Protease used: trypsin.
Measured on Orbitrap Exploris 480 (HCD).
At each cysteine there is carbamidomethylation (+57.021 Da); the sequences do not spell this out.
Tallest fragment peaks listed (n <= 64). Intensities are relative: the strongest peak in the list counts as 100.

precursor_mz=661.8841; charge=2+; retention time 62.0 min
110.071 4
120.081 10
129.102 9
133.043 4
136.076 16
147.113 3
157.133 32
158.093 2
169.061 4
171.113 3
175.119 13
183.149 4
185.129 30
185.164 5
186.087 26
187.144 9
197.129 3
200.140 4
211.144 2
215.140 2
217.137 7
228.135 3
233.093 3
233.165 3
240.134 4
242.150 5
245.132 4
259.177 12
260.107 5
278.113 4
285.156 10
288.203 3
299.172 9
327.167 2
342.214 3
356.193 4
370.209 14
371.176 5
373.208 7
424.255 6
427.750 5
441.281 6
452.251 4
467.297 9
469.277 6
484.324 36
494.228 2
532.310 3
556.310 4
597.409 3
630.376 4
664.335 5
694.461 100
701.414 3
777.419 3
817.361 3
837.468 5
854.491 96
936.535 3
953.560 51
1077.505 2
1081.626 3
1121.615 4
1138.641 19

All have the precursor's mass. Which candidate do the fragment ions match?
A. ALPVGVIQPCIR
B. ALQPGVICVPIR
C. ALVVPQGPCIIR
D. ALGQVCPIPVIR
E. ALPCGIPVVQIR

It is D, ALGQVCPIPVIR. b and y ions matched to peaks: 4 for A, 5 for B, 4 for C, 14 for D and 5 for E.

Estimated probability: 99%
Fragment ions:
175.119	y1
288.203	y2
484.324	y4
597.409	y5
694.461	y6
854.491	y7
427.750	y7^2+
953.560	y8
1081.626	y9
1138.641	y10
185.129	b2
242.150	b3
370.209	b4
469.277	b5
158.093	y1-NH3
467.297	y4-NH3
837.468	y7-NH3
936.535	y8-NH3
1121.615	y10-NH3
452.251	b5-NH3
157.133	a2
342.214	a4
441.281	a5
171.113	int. LG
183.149	int. PI-CO
186.087	int. GQ
197.129	int. PV
200.140	int. QV-CO
211.144	int. PI
228.135	int. QV
260.107	int. VC
285.156	int. GQV
299.172	int. LGQ
371.176	int. CPI
133.043	Imm-C(cam)